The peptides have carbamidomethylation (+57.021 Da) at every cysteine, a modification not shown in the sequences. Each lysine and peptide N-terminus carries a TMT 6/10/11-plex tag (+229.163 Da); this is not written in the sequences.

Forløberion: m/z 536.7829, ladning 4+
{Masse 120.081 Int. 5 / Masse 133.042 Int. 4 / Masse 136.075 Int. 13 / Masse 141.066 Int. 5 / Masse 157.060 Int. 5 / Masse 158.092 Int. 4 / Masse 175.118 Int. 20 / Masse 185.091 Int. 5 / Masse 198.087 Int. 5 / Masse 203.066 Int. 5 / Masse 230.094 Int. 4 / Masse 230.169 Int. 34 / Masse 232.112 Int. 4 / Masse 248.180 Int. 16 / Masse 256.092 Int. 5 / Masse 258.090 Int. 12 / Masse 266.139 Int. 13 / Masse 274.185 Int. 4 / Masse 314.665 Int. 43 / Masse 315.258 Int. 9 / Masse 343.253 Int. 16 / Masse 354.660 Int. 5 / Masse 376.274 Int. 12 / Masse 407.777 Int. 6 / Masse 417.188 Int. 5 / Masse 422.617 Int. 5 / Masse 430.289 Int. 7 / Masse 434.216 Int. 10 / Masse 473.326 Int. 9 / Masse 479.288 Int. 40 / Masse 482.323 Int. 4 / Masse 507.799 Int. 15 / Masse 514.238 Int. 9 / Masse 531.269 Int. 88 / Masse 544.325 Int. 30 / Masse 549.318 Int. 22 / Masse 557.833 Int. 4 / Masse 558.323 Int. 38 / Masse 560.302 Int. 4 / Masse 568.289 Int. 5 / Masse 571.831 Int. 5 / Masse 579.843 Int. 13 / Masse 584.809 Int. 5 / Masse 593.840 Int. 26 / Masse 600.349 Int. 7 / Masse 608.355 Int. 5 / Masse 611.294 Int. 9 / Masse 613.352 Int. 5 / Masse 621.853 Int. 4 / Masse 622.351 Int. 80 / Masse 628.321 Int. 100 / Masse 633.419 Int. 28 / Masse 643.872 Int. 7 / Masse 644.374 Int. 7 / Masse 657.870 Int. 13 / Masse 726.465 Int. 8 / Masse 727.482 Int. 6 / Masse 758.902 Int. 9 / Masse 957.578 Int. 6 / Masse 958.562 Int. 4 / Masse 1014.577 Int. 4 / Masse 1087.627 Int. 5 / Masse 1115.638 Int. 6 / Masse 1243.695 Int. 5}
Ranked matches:
#1 LRPFVDGTAGASDPPCVR: very high, 99%
Modified residues: only the fixed ones
Calculated monoisotopic mass: 2143.1047 Da
Precursor mass error: -1.0 ppm
Intensity explained: 72%
Backbone bonds with an ion: 12 of 17
Taxon: Homo sapiens
Fragment annotation:
{Masse 120.081 Int. 5 Imm-F / Masse 133.042 Int. 4 Imm-C(cam) / Masse 136.075 Int. 13 unassigned / Masse 141.066 Int. 5 unassigned / Masse 157.060 Int. 5 unassigned / Masse 158.092 Int. 4 y1-NH3 / Masse 175.118 Int. 20 y1 / Masse 185.091 Int. 5 unassigned / Masse 198.087 Int. 5 unassigned / Masse 203.066 Int. 5 int SD / Masse 230.094 Int. 4 int PC-CO / Masse 230.169 Int. 34 intact tag / Masse 232.112 Int. 4 unassigned / Masse 248.180 Int. 16 unassigned / Masse 256.092 Int. 5 unassigned / Masse 258.090 Int. 12 int PC / Masse 266.139 Int. 13 y4^2 / Masse 274.185 Int. 4 y2 / Masse 314.665 Int. 43 y5^2 / Masse 315.258 Int. 9 a1 / Masse 343.253 Int. 16 b1 / Masse 354.660 Int. 5 unassigned / Masse 376.274 Int. 12 unassigned / Masse 407.777 Int. 6 unassigned / Masse 417.188 Int. 5 y3-NH3 / Masse 422.617 Int. 5 unassigned / Masse 430.289 Int. 7 unassigned / Masse 434.216 Int. 10 y3 / Masse 473.326 Int. 9 unassigned / Masse 479.288 Int. 40 b6^2 / Masse 482.323 Int. 4 b2-NH3 / Masse 507.799 Int. 15 b7^2 / Masse 514.238 Int. 9 y4-NH3 / Masse 531.269 Int. 88 y4 / Masse 544.325 Int. 30 unassigned / Masse 549.318 Int. 22 b8-H2O^2 / Masse 557.833 Int. 4 unassigned / Masse 558.323 Int. 38 b8^2 / Masse 560.302 Int. 4 unassigned / Masse 568.289 Int. 5 unassigned / Masse 571.831 Int. 5 unassigned / Masse 579.843 Int. 13 unassigned / Masse 584.809 Int. 5 unassigned / Masse 593.840 Int. 26 b9^2 / Masse 600.349 Int. 7 unassigned / Masse 608.355 Int. 5 unassigned / Masse 611.294 Int. 9 y5-NH3 / Masse 613.352 Int. 5 b10-H2O^2 / Masse 621.853 Int. 4 unassigned / Masse 622.351 Int. 80 b10^2 / Masse 628.321 Int. 100 y5 / Masse 633.419 Int. 28 unassigned / Masse 643.872 Int. 7 unassigned / Masse 644.374 Int. 7 unassigned / Masse 657.870 Int. 13 b11^2 / Masse 726.465 Int. 8 unassigned / Masse 727.482 Int. 6 unassigned / Masse 758.902 Int. 9 b13^2 / Masse 957.578 Int. 6 unassigned / Masse 958.562 Int. 4 unassigned / Masse 1014.577 Int. 4 unassigned / Masse 1087.627 Int. 5 unassigned / Masse 1115.638 Int. 6 b8 / Masse 1243.695 Int. 5 b10}

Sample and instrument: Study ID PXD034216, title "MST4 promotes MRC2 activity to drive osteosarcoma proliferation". Sample source (organism): Homo sapiens. Sample conditions: strain: SaOS-2; material: osteosarcoma cells; tmt mix: MST4 overexpression and empty vector control, three replicates each. Proteins were proteolysed with trypsin. The peptide ions were fragmented by HCD; the mass spectrometer was Orbitrap Fusion.